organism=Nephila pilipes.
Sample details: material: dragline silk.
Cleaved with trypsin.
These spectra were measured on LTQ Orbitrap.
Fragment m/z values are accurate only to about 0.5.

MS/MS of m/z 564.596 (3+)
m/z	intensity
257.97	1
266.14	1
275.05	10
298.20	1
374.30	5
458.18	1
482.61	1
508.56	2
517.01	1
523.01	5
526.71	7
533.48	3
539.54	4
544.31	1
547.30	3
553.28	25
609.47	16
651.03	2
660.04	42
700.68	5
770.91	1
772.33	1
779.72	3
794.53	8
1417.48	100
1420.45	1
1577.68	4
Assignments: 609.47 y10^2+; 660.04 y11^2+ +T; 1417.48 y12 +V; 1577.68 y13 +C(cam); 526.71 y13^3+; 275.05 b2 +NC(cam)
Assignment: NC(cam)VTPTGFDYDKFK
Confidence: 0.90
Close rivals: nothing close
Chemical formula: C76H110N18O24S
Calculated mass: 1690.7661 Da
Cleavages seen: 4 of 13
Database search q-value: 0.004
Taxon: Nephila pilipes
Measured neutral mass: 1690.766 Da
Cleavage: one end was not made by the enzyme
Order not shown by the fragments: P5-K14